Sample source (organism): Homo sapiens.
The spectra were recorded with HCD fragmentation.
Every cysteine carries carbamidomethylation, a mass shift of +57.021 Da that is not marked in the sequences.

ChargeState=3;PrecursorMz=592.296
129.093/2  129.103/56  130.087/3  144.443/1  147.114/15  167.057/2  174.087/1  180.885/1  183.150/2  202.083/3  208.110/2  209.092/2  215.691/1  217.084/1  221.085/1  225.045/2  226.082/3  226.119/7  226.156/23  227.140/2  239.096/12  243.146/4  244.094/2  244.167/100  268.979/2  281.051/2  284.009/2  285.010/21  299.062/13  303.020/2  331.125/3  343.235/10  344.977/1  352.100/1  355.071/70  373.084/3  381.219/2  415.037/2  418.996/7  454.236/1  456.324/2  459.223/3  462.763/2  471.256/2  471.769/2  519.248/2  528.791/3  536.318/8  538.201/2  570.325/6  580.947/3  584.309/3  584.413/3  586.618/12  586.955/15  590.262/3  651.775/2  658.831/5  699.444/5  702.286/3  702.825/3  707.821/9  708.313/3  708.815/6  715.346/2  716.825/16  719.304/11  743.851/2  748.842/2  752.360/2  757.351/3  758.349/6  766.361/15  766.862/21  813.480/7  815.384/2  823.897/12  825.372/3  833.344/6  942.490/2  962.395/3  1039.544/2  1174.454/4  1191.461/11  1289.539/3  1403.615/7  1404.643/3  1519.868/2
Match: KNSEMENENDKIVPK 99%
Mods: none
Monoisotopic mass: 1773.8567 Da
Share of listed intensity explained: 66%
Bonds covered: 13 of 14
Protein's organism: Homo sapiens
Neutral mass: 1773.866 Da
Residues whose order the peaks leave open: S3-E4
What each peak is:
244.167 y2
129.103 y1-H2O
226.156 y2-H2O
766.862 y13(2+)
716.825 b12(2+)
586.955 prec-NH3(3+) iso1
766.361 b13(2+)
147.114 y1
586.618 prec-NH3(3+)
823.897 y14(2+)
1191.461 b10
719.304 b6
343.235 y3
707.821 b12-H2O(2+)
226.119 b2-NH3
813.480 y7
758.349 y13-NH3(2+)
833.344 b7
699.444 y6
658.831 y11(2+)
243.146 b2
757.351 b13-H2O(2+)
584.309 y10-H2O(2+)
331.125 int. NSE
590.262 b5
130.087 y1-NH3
962.395 b8
459.223 b4
708.313 b12-NH3(2+)
528.791 y9(2+)
202.083 int. NS
226.082 int. EN-H2O
702.286 b6-NH3
584.413 y5
651.775 b11-NH3(2+)
815.384 y14-NH3(2+)
456.324 y4
471.769 y8(2+)
462.763 y8-H2O(2+)
244.094 int. EN
1039.544 y9-NH3
227.140 y2-NH3
471.256 int. NDKI
174.087 int. NS-CO
217.084 int. SE